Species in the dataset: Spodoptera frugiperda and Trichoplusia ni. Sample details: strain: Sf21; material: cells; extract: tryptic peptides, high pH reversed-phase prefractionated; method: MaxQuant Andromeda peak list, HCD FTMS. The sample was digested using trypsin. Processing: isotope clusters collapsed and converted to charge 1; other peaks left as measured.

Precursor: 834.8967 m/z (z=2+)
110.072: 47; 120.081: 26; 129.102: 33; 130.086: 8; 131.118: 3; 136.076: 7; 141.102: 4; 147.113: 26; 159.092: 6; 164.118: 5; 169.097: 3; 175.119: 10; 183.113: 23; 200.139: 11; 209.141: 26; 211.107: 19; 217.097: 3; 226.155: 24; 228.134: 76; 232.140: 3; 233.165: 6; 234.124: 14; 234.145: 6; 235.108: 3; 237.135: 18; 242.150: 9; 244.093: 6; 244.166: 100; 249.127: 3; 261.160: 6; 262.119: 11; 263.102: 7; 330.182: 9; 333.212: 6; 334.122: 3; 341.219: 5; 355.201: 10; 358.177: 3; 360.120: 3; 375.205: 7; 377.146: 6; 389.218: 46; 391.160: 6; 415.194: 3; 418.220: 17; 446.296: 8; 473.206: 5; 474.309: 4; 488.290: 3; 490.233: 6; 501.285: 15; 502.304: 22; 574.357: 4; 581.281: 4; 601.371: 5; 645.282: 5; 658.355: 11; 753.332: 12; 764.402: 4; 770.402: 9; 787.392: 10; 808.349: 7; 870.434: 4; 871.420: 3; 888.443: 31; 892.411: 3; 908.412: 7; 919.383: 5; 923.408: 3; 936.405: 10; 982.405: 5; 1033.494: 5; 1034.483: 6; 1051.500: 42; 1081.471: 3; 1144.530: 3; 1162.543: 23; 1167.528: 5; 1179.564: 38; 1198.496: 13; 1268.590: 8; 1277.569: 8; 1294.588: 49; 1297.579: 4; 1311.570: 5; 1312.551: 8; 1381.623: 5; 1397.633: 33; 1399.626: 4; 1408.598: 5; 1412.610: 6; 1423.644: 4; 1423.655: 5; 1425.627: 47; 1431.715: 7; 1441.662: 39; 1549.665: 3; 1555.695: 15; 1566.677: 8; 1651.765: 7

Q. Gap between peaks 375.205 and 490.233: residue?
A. Observed difference: 115.028. Matching residue: aspartate (D). Residue mass: 115.027.

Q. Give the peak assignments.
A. y1 = 147.113, y2 = 244.166, y5 = 658.355, y6 = 787.392, y7 = 888.443, y8 = 1051.500, y9 = 1179.564, y10 = 1294.588, y11 = 1441.662, y12 = 1555.695, b2 = 228.134, b3 = 375.205, b4 = 490.233, b9 = 1167.528, b11 = 1425.627, y1-H2O = 129.102, y1-NH3 = 130.086, y2-H2O = 226.155, y3-H2O = 355.201, y7-H2O = 870.434, y7-NH3 = 871.420, y8-H2O = 1033.494, y8-NH3 = 1034.483, y9-NH3 = 1162.543, y9-H2O^2 = 581.281, y10-NH3 = 1277.569, y11-H2O = 1423.644, b2-NH3 = 211.107, b3-NH3 = 358.177, b4-NH3 = 473.206, b11-NH3 = 1408.598, b12-NH3^2 = 753.332, a2 = 200.139, a11 = 1397.633, int. NF-CO = 234.124, int. FD-CO = 235.108, int. DQ = 244.093, int. NF = 262.119, int. FD = 263.102, int. NFD = 377.146, int. FDQ = 391.160, int. ERE = 415.194, Imm-F = 120.081, Imm-Y = 136.076

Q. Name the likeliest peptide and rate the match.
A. LNFDQYTEREEPK
Est. probability: 0.99

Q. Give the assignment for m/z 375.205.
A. The peak at m/z 375.205 is the ion b3, which here means the first 3 residues (LNF), charge 1+.

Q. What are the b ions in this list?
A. b2, b3, b4, b9 and b11.

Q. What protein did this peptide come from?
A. SFRICE_020830 (SFRICE_020830, A0A2H1VMP4, Spodoptera frugiperda), residues 501 to 513; it is shared, with other genes numbering 2.